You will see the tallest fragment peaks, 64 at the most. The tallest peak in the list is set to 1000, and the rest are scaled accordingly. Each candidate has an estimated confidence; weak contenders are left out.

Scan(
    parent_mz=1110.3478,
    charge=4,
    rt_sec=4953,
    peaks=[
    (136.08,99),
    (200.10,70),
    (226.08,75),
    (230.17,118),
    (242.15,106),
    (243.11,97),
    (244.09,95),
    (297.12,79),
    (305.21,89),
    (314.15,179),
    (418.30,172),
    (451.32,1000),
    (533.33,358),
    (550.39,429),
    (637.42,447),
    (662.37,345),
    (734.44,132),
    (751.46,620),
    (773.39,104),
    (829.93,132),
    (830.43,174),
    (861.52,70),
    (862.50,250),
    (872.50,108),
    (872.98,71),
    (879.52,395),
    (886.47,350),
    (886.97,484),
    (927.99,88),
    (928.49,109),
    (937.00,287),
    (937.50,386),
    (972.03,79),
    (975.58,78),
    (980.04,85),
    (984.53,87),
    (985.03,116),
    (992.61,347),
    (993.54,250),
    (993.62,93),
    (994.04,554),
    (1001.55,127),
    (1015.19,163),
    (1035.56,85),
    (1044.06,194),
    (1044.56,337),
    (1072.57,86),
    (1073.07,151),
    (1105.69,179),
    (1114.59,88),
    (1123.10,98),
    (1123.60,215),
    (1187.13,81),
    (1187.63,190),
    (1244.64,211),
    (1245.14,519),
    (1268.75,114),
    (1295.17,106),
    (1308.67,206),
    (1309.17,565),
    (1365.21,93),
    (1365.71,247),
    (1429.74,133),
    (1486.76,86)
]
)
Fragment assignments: 451.32 is y1, 550.39 is y2, 637.42 is y3, 751.46 is y4, 879.52 is y5, 992.61 is y6, 1105.69 is y7, 1268.75 is y8, 418.30 is b1, 533.33 is b2, 662.37 is b3, 872.50 is b5, 1001.55 is b6, 773.39 is b11 2+, 829.93 is b12 2+, 886.47 is b13 2+, 937.00 is b14 2+, 993.54 is b15 2+, 1044.06 is b16 2+, 1072.57 is b17 2+, 1123.10 is b18 2+, 1187.13 is b19 2+, 1244.64 is b20 2+, 1308.67 is b21 2+, 1365.21 is b22 2+, 861.52 is y5-H2O, 862.50 is y5-NH3, 975.58 is y6-NH3, 927.99 is b14-H2O 2+, 984.53 is b15-H2O 2+, 985.03 is b15-NH3 2+, 1114.59 is b18-NH3 2+, 200.10 is int AQ, 242.15 is int QI, 243.11 is int QN, 244.09 is int QD, 314.15 is int QNA, 136.08 is imm. Y, 305.21 is cleaved tag, 830.43 is b12 2+ 13C, 886.97 is b13 2+ 13C, 928.49 is b14-H2O 2+ 13C, 937.50 is b14 2+ 13C, 994.04 is b15 2+ 13C, 1044.56 is b16 2+ 13C, 1073.07 is b17 2+ 13C, 1123.60 is b18 2+ 13C, 1187.63 is b19 2+ 13C, 1245.14 is b20 2+ 13C, 1309.17 is b21 2+ 13C, 1365.71 is b22 2+ 13C
First choice: [+304.2071]-IDEPLEGSEDRIITITGTQDQIQNAQYLLQNSVK[+304.2071]
Estimated confidence: almost certain, 99%
Alternatives: none
PTMs: a TMTpro tag on the N-terminus and a TMTpro tag on K34 | Elemental formula: C180[13C]14H319N47[15N]4O66 | Calculated monoisotopic mass: 4437.3524 Da | Share of listed intensity explained: 90% | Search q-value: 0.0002 | Species: Homo sapiens | Stretches of unproven order: P4-L5, G7-R11, Q23-Q26

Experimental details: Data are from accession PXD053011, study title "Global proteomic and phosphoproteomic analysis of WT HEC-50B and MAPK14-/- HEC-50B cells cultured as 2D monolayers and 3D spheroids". organism=Homo sapiens. The sample: strain: HEC-50B; material: cells; time: 12 days culture; extract: phosphopeptides (Fe-NTA enrichment); mixed conditions: wild type and MAPK14 knockout, 2D monolayer and 3D spheroid; fraction: 1. Enzyme used for proteolysis: trypsin. The peptide ions were fragmented by HCD; the mass spectrometer was Orbitrap Exploris 480.